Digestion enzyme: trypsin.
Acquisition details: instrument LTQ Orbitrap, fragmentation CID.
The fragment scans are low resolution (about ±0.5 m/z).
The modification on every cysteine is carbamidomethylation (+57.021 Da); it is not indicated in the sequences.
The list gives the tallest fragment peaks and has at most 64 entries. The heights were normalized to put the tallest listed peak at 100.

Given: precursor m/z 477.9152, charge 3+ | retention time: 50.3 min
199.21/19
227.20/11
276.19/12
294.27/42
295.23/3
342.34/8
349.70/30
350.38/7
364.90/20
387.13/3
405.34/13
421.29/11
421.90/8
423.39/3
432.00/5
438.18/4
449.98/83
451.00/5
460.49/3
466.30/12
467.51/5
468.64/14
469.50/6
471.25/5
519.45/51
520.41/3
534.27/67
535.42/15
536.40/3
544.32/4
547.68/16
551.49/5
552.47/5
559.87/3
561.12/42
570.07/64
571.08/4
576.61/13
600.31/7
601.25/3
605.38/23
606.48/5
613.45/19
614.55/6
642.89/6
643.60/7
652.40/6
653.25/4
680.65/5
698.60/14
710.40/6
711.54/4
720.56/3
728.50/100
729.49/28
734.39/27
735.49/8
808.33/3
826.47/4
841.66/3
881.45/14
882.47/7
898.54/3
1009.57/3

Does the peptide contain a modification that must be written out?
No, none to report.

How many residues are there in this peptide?
Residue count: 11.

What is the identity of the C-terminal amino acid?
Residue: lysine (K).

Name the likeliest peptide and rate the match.
RVYDAEFKEFK
Probability: 99%

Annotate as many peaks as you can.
{"276.19": "y2-H2O or y4++", "294.27": "y2", "349.70": "y5++", "405.34": "y6-H2O++ or y3-H2O", "449.98": "y7++", "534.27": "b4", "535.42": "b4 iso1", "551.49": "y4", "570.07": "b9++", "605.38": "b5", "606.48": "b5 iso1", "734.39": "b6", "735.49": "b6 iso1", "881.45": "b7", "882.47": "b7 iso1", "898.54": "y7", "1009.57": "b8"}

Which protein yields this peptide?
ABC transporter (GFL91_02515, A0A8I2GL69, Rhizobium leguminosarum), residues 175 to 185.

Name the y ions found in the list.
y2, y4, y5 and y7.

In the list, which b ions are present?
b4, b5, b6, b7, b8 and b9.